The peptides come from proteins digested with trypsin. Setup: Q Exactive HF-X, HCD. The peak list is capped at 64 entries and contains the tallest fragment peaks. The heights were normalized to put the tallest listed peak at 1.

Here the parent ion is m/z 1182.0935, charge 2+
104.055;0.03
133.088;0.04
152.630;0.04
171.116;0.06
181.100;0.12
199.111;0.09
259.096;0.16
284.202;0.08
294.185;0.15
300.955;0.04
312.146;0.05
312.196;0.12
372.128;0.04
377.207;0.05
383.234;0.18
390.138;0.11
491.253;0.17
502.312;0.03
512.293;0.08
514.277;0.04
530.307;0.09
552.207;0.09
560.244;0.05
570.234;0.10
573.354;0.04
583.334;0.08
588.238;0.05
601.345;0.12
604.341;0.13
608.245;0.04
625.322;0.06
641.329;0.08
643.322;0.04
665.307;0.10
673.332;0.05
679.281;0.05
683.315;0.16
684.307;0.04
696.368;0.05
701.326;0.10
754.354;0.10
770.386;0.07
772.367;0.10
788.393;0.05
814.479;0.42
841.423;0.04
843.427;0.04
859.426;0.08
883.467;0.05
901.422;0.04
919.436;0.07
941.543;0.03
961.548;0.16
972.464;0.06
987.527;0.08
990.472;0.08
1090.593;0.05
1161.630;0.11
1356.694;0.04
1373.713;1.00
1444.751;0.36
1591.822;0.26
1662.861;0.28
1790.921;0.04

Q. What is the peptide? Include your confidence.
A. EEMPTIAFAPDAEFPIINTEK
Estimated confidence: 99%

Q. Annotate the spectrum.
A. 104.055 [imm(M)], 171.116 [internal PT-28], 181.100 [internal PT-18], 199.111 [internal PT], 259.096 [b2], 294.185 [internal PTI-18], 312.196 [internal PTI], 372.128 [b3-18], 377.207 [y3], 383.234 [internal PTIA], 390.138 [b3], 491.253 [y4], 530.307 [internal PTIAF], 560.244 [a5], 570.234 [b5-18], 588.238 [b5], 601.345 [internal PTIAFA], 604.341 [y5], 673.332 [a6], 683.315 [b6-18], 701.326 [b6], 754.354 [b7-18], 772.367 [b7], 814.479 [y7], 901.422 [b8-18], 919.436 [b8], 961.548 [y8], 972.464 [b9-18], 987.527 [y18^2], 990.472 [b9], 1090.593 [y9], 1161.630 [y10], 1356.694 [y12-17], 1373.713 [y12], 1444.751 [y13], 1591.822 [y14], 1662.861 [y15]

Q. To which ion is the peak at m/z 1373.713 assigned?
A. At m/z 1373.713 the ion is y12, which denotes the last 12 residues (PDAEFPIINTEK), charge 1+.

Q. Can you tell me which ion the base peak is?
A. At m/z 1373.713: y12, corresponding to the last 12 residues (PDAEFPIINTEK), charge 1+.